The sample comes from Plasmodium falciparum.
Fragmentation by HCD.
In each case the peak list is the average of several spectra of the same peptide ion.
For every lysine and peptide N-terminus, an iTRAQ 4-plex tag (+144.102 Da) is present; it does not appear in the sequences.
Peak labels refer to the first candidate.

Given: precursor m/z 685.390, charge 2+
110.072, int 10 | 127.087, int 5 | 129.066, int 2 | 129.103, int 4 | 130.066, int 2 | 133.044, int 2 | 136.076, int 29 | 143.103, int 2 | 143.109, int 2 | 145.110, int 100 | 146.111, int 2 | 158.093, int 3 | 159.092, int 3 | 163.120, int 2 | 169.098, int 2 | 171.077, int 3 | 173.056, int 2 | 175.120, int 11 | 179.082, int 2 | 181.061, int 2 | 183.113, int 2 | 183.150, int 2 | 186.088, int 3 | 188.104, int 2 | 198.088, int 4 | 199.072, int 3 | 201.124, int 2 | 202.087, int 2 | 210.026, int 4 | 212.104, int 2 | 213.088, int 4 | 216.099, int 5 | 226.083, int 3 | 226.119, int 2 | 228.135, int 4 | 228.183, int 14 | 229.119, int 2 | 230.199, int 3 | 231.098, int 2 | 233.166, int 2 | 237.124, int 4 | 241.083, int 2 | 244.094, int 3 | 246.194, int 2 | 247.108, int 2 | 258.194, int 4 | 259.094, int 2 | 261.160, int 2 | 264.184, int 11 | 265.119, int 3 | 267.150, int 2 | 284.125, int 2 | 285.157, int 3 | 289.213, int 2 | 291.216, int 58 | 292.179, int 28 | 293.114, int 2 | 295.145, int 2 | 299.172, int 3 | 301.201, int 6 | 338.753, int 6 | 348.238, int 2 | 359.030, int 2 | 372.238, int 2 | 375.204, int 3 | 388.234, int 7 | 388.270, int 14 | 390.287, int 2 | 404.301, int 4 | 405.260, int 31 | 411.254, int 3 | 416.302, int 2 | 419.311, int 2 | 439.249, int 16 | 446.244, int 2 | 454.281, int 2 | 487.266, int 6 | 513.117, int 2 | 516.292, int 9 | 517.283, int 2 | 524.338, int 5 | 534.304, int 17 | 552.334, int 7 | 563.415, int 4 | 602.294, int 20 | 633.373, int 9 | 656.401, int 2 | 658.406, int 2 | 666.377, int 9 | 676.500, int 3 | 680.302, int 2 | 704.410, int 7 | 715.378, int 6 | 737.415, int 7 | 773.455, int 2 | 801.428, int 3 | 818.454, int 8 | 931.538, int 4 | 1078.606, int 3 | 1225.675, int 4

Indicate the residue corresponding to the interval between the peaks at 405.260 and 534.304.
The two peaks differ by 129.044; this matches glutamate (E), residue mass 129.043.

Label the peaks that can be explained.
y1 +K	291.216
y2 +N	405.260
y3 +E	534.304
y4 +V	633.373
y5 +A	704.410
y6 +N	818.454
y7 +L	931.538
y8 +F	1078.606
b1 +F	292.179
b2 +F	439.249
b3 +L	552.334
b4 +N	666.377
b5 +A	737.415
y2-NH3	388.234
y3-H2O	516.292
y6-NH3	801.428
a1	264.184
a2	411.254
a3	524.338
int(NAV)	285.157
int(LNA)	299.172
int(FLN)	375.204
int(FLNA)	446.244
whole tag	145.110
whole tag isotope	146.111

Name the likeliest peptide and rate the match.
FFLNAVENK
Probability: 0.99

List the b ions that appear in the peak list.
b1, b2, b3, b4 and b5.

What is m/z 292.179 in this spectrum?
That's b1 at m/z 292.179, in other words the first residue (F), charge 1+.